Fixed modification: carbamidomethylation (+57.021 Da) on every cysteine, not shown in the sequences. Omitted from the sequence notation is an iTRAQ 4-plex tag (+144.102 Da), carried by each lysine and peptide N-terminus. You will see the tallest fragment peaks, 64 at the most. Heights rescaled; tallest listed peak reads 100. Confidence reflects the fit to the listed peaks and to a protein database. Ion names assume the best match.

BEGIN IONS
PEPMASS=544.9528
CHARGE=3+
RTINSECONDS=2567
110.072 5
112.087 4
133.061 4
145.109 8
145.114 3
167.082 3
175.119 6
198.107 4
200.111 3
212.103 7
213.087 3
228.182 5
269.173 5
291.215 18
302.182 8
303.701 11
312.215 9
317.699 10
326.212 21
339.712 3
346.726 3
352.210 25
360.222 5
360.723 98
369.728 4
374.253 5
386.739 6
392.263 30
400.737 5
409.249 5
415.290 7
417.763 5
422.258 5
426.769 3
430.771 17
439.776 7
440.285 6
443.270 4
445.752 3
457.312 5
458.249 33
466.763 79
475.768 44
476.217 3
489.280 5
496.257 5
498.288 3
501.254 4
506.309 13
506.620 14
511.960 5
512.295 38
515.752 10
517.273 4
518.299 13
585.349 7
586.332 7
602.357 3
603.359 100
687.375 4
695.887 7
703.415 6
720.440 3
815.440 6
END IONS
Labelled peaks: 291.215 (y1 +K), 392.263 (y2 +T), 506.309 (y3 +N), 603.359 (y4 +P), 302.182 (y4^2+), 815.440 (y6 +PD), 457.312 (b2 +RR), 326.212 (b4^2+ +PP), 515.752 (b7^2+ +S[Phospho]PD), 374.253 (y2-H2O), 489.280 (y3-NH3), 585.349 (y4-H2O), 586.332 (y4-NH3), 440.285 (b2-NH3), 269.173 (b3-NH3^2+), 317.699 (b4-NH3^2+), 720.440 (b5-H3PO4), 360.723 (b5-H3PO4^2+), 409.249 (b6-H3PO4^2+), 466.763 (b7-H3PO4^2+), 512.295 (prec-H3PO4^3+), 212.103 (int. PN), 213.087 (int. PD), 112.087 (immonium R-NH3), 145.109 (tag ion)
Potential peptides:
* RRPPS[Phospho]PDPNTK (confident, 99%)
Elemental formula: C61[13C]6H114N21[15N]2O22P
Calculated monoisotopic mass: 1631.8388 Da
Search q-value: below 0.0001
Species: Mus musculus

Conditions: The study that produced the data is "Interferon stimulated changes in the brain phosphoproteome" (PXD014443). Sample: Mus musculus. The proteins had been digested by trypsin. Instrument for these spectra: Q Exactive.